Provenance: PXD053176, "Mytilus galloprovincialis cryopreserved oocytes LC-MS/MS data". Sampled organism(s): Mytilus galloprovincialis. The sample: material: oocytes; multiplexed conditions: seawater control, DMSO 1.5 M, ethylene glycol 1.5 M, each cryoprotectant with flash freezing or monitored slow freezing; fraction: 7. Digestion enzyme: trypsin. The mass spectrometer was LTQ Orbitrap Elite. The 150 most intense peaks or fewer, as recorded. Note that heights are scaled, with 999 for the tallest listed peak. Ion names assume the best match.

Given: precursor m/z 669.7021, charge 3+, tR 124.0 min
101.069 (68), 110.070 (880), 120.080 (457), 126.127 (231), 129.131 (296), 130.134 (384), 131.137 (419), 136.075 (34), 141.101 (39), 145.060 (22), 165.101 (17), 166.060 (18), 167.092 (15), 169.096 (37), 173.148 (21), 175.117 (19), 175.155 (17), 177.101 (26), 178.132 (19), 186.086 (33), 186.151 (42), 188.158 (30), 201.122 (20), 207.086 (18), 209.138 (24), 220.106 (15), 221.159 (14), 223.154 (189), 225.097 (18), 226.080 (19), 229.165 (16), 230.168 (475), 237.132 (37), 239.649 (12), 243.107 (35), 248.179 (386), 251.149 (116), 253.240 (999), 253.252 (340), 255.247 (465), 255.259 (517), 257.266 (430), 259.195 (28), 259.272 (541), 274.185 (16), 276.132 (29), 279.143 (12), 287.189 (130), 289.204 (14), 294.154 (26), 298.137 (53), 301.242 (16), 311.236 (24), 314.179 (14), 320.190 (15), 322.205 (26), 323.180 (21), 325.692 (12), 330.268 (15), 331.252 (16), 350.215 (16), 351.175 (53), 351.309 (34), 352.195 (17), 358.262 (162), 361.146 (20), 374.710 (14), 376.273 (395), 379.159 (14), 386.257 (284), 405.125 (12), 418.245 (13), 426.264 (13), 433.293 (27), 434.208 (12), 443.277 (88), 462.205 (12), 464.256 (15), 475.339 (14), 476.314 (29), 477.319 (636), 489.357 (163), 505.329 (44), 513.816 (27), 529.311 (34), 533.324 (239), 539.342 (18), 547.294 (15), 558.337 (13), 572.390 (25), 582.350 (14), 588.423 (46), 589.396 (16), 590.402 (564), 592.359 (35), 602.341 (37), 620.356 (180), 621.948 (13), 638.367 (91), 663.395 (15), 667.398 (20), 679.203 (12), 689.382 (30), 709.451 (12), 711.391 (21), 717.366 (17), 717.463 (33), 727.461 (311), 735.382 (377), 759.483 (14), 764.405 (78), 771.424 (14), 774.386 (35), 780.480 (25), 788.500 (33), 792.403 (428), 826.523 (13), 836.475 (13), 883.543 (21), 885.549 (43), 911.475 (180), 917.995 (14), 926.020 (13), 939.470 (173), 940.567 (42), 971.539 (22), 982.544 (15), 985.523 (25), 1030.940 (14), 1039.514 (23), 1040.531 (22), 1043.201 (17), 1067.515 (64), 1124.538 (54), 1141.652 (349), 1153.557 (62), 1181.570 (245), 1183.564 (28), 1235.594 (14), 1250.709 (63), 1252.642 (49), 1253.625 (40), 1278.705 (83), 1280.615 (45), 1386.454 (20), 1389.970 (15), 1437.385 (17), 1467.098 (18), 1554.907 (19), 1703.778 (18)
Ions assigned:
  110.070 imm(H)
  477.319 y2
  590.402 y3
  230.168 intact tag
  120.080 imm(F)
  792.403 b6
  131.137 reporter
  376.273 y1
  130.134 reporter
  735.382 b5
  727.461 y4
  129.131 reporter
  386.257 b2
  1181.570 b10
  533.324 b3
  126.127 reporter
  223.154 HL-CO internal
  620.356 b4
  911.475 a7
  939.470 b7
  358.262 a2
  287.189 b1
  251.149 HL internal
  764.405 a6
  101.069 imm(Q)
  1124.538 b9
  351.175 GGVH internal
  505.329 a3
  940.567 y7
  237.132 VH internal
  602.341 b4-H2O
  774.386 b6-H2O
  243.107 QGG internal
  592.359 a4
  186.086 QG internal
  276.132 FQ internal
  259.195 a1
  294.154 GVH internal
  572.390 y3-H2O
  209.138 VH-CO internal
  883.543 y6
  717.366 b5-H2O
  352.195 HLT internal
  350.215 VHL internal
  826.523 y5
  709.451 y4-H2O
Peptide matches: {"(tmt)-GVFSN(deam)GFQGGVHLTK(tmt)": "high"}
Mods: a TMT 6/10/11-plex tag on the N-terminus, deamidation on N5 and a TMT 6/10/11-plex tag on K15
Calculated mass: 2006.0991 Da
Share of listed intensity explained: 57%
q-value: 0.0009
Protein's organism: Mytilus galloprovincialis
Precursor neutral mass: 2006.084 Da
Order taken from the database: none